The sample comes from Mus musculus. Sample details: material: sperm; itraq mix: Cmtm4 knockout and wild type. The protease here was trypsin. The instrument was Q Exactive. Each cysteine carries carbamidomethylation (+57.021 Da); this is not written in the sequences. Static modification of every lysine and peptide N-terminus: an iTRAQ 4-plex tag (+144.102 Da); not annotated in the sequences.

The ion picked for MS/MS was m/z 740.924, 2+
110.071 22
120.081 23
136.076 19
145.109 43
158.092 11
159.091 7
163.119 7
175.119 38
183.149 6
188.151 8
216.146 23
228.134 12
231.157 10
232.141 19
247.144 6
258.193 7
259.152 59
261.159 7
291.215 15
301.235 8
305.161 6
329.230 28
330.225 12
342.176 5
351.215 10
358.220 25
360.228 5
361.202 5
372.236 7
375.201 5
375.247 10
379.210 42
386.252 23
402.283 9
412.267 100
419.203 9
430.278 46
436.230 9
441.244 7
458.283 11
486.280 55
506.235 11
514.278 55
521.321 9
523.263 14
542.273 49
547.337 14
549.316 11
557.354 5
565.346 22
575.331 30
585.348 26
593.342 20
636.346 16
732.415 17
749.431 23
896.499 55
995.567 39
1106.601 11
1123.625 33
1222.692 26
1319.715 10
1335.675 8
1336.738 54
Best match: NVQVFLISGGFR [0.99]
PTMs: only the fixed ones
Elemental formula: C66[13C]3H109N18[15N]O17
Matched intensity: 50%
Bonds covered: 10 of 11
Protein's organism: Mus musculus
Observed mass: 1479.833 Da
Residues the ladder does not order: G10-F11
Peaks accounted for:
* 120.08 = immonium F
* 145.11 = tag ion
* 158.09 = y1-17
* 175.12 = y1
* 228.13 = internal-VQ
* 231.16 = a1
* 247.14 = internal-VF
* 259.15 = b1
* 261.16 = internal-FL
* 305.16 = y2-17
* 330.23 = a2
* 358.22 = b2
* 360.23 = internal-VFL
* 375.20 = internal-QVF
* 379.21 = y3
* 419.20 = y4-17
* 436.23 = y4
* 458.28 = a3
* 486.28 = b3
* 506.24 = y5-17
* 523.26 = y5
* 557.35 = a4
* 585.35 = b4
* 636.35 = y6
* 732.42 = b5
* 749.43 = y7
* 896.50 = y8
* 995.57 = y9
* 1106.60 = y10-17
* 1123.63 = y10
* 1222.69 = y11